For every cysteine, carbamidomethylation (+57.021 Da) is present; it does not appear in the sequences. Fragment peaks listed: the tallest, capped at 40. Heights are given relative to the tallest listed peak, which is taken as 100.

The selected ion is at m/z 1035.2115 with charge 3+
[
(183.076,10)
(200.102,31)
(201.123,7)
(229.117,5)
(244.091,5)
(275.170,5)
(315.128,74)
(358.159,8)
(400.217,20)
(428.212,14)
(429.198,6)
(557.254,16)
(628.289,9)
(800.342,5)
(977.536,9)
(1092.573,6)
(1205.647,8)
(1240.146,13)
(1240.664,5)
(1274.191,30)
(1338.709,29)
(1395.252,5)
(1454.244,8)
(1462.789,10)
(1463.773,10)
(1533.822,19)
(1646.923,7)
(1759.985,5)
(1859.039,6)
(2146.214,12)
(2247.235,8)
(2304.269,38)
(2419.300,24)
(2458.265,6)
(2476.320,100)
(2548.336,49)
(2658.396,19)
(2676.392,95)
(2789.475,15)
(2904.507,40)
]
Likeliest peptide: AQDIEAGDGTTSVVIIAGSLLDSCTKLLQK
Confidence: confident, 99%
PTMs: only the fixed ones; Molecular formula: C132H227N35O48S; Error: +0.3 ppm; Matched intensity: 88%; Bonds covered: 18 of 29; Observed mass: 3102.613 Da; Order not fixed by the main ion series: A1-Q2, T11-V13, G18-L20, S23-L28, Q29-K30
Ions assigned: y2 +QK = 275.170, y8 = 977.536, y9 +D = 1092.573, y10 +L = 1205.647, y13 +GSL = 1462.789, y14 +A = 1533.822, y15 +I = 1646.923, y16 +I = 1759.985, y17 +V = 1859.039, y20 +TSV = 2146.214, y21 +T = 2247.235, y22 +G = 2304.269, y23 +D = 2419.300, y24 +G = 2476.320, y25^2+ +A = 1274.191, y26 +E = 2676.392, y26^2+ = 1338.709, y27 +I = 2789.475, y27^2+ = 1395.252, y28 +D = 2904.507, b2 +AQ = 200.102, b3 +D = 315.128, b4 +I = 428.212, b5 +E = 557.254, b6 +A = 628.289, b8 +GD = 800.342, y26-18 = 2658.396, b2-17 = 183.076, a4 = 400.217, internal SL = 201.123, internal DI = 229.117, internal QD = 244.091, internal DIE = 358.159, internal DIEA = 429.198

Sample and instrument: Species listed for the study: Homo sapiens and Mus musculus. Digestion protease: trypsin. Peaks come from MaxQuant's processed lists, in which most multiply charged fragments are given as 1+.